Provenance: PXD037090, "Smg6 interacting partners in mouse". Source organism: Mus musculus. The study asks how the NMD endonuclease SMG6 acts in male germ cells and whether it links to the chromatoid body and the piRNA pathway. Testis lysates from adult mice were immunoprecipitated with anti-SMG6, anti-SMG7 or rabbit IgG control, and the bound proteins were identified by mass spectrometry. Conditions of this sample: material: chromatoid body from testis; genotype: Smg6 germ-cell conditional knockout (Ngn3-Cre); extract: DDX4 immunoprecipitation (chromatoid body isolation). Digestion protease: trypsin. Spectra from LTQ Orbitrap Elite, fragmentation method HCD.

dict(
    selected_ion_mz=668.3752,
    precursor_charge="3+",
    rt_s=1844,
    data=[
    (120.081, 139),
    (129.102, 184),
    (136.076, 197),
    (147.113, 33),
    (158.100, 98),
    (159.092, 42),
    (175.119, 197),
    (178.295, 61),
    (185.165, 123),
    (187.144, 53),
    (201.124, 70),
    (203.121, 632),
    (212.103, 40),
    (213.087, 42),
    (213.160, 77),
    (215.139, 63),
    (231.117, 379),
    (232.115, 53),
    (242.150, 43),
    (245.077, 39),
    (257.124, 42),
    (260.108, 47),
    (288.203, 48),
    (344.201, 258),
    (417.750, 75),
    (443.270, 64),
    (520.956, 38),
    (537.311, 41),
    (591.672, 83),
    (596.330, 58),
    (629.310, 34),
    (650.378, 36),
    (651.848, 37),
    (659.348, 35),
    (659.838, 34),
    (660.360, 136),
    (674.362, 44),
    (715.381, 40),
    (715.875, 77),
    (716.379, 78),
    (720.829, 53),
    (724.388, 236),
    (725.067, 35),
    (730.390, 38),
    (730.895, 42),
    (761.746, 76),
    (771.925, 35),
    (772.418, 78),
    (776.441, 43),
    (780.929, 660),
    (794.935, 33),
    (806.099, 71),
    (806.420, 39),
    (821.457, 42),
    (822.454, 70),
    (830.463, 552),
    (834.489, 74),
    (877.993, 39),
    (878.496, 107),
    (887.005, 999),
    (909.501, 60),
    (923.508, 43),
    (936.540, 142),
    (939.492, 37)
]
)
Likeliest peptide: MVLVLQQLEDKFLRDR
ID confidence: near certain, 99%
Alternatives: none close
Formula: C89H151N25O25S
Calculated monoisotopic mass: 2002.1034 Da
Mass error: +0.2 ppm
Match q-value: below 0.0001
Source protein: Glutathione S-transferase theta-2 (Gstt2, Q61133)
Protein positions: 139-154
Residues whose order the peaks leave open: L8-D10, K11-D15
Peak annotations: imm. F 120.08 | y1 175.12 | internal-VL-CO 185.17 | a2 203.12 | internal-VL 213.16 | b2 231.12 | internal-LQ 242.15 | internal-ED 245.08 | internal-QQ 257.12 | b3 344.20 | y6++ 417.75 | b4 443.27 | y14+++ 591.67 | y9++ 596.33 | y10-NH3++ 651.85 | y10++ 660.36 | y11-H2O++ 715.38 | y11-NH3++ 715.88 | y11-NH3++ isotope 716.38 | y11++ 724.39 | y12-H2O++ 771.93 | y12-NH3++ 772.42 | y12++ 780.93 | y13-H2O++ 821.46 | y13++ 830.46 | y6 834.49 | y14-H2O++ 877.99 | y14-NH3++ 878.50 | y14++ 887.01 | y15++ 936.54